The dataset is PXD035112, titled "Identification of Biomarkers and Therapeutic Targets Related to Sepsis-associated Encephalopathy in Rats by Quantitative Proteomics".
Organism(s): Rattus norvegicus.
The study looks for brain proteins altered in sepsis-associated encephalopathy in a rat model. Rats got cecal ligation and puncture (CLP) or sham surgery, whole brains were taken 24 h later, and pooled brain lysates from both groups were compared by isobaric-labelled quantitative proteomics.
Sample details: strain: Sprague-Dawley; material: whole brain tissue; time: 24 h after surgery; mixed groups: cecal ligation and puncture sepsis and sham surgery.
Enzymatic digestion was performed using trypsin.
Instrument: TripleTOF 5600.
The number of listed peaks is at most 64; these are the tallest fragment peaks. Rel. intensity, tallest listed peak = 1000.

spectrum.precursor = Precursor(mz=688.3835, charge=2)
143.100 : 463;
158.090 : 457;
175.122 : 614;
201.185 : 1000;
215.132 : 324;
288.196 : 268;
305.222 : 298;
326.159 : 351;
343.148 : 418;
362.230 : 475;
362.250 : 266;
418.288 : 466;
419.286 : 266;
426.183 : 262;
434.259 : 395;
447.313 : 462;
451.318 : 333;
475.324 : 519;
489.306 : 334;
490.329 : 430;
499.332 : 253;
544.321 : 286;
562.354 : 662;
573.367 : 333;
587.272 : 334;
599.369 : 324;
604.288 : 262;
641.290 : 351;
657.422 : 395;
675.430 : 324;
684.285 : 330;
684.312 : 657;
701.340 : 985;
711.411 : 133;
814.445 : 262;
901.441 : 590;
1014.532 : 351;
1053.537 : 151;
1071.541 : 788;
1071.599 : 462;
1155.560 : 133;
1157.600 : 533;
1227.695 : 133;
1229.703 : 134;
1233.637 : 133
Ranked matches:
- [iTRAQ8plex]-GLSLPPAC[Carbamidomethyl]TR (confident)
Chemical formula: C52[13C]7H102N17[15N]O17S | Calculated monoisotopic mass: 1374.7596 Da | Intensity explained: 39% | Bond coverage: 6 of 9 | Protein: Creatine kinase U-type, mitochondrial (Ckmt1, P25809) | Location: 173-182 | Species: Rattus norvegicus | Residues the ladder does not order: P6-T9
Peak annotations: y1-NH3 at 158.090, y1 at 175.122, b1 at 362.230, int. PPAC[Carbamidomethyl] at 426.183, b2 at 475.324, b3 at 562.354, y5-NH3 at 587.272, y5 at 604.288, b4-H2O at 657.422, b4 at 675.430, y6-NH3 at 684.312, y6 at 701.340, y8 at 901.441, y9 at 1014.532